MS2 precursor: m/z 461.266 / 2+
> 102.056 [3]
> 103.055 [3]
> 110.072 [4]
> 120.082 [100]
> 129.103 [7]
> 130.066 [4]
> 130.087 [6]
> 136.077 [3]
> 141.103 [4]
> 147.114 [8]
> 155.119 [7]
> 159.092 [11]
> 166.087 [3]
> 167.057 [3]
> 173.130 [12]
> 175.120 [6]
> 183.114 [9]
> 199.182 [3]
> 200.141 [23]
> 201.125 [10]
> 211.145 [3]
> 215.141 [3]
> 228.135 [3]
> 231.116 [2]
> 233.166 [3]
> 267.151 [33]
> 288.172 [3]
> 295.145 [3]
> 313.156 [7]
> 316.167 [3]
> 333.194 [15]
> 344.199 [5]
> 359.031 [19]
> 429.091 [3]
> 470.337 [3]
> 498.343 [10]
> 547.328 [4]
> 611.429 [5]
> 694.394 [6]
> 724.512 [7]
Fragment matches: [(147.114, "y1 +K"), (333.194, "y2 +W"), (547.328, "y4 +TI"), (694.394, "y5 +F"), (228.135, "b2 +NL"), (129.103, "y1-H2O"), (130.087, "y1-NH3"), (316.167, "y2-NH3"), (200.141, "a2"), (215.141, "int. TI"), (120.082, "imm(F)"), (159.092, "imm(W)")]
Likeliest peptide: NLFTIWK
Estimated confidence: confident
Could also be: n/a
Mods: none; Chemical formula: C46H68N10O10; Calculated monoisotopic mass: 920.5120 Da; Bonds covered: 4 of 6; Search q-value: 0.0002; Protein's organism: Candida albicans; Measured neutral mass: 920.517 Da; Order not fixed by the main ion series: N1-L2, T4-I5

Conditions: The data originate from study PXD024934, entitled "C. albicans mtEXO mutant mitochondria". Taxon: Candida albicans. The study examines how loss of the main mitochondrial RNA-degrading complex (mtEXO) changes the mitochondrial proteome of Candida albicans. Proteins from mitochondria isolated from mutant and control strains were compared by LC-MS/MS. Sample conditions: material: isolated mitochondria; extract: FASP trypsin digest. The proteins were cleaved with trypsin. Mass spectrometer: LTQ Orbitrap Elite. Fragmentation method: HCD.